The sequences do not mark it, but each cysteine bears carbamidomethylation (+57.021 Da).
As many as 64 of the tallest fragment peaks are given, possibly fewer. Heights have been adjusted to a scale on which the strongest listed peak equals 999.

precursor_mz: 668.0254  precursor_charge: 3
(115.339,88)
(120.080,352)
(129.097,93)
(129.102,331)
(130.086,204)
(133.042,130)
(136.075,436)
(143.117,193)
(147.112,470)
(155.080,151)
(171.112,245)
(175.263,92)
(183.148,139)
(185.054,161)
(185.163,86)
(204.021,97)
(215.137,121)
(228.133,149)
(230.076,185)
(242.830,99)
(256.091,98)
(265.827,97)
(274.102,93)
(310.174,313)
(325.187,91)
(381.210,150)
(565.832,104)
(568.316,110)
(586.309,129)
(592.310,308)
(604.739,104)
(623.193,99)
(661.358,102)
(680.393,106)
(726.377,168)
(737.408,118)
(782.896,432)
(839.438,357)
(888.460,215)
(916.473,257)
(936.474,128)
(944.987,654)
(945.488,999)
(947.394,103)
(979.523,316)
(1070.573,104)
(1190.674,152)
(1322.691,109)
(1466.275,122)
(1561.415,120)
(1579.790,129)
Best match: LGGPLNEEERNLLSVAYK, near certain
Monoisotopic mass: 2001.0531 Da; Precursor mass error: +0.6 ppm; Backbone bonds with an ion: 10 of 17; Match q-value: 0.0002; Observed mass: 2001.054 Da; Stretches of unproven order: N6-E7, E8-L12, L13-V15
Marked peaks:
129.10: y1-H2O
130.09: y1-NH3
136.08: immonium Y
143.12: a2
147.11: y1
155.08: int GP
171.11: b2
228.13: b3
310.17: y2
325.19: b4
381.21: y3
592.31: y15^3
661.36: y11^2
680.39: y6
782.90: y13^2
839.44: y14^2
916.47: y16^2
936.47: y17-NH3^2
944.99: y17^2
945.49: y17^2 M+1

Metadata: The specimen is from Actinia fragacea. Sample details: extract: SDT buffer protein extract, trypsin digest. The digestion used trypsin. Measured on Q Exactive HF.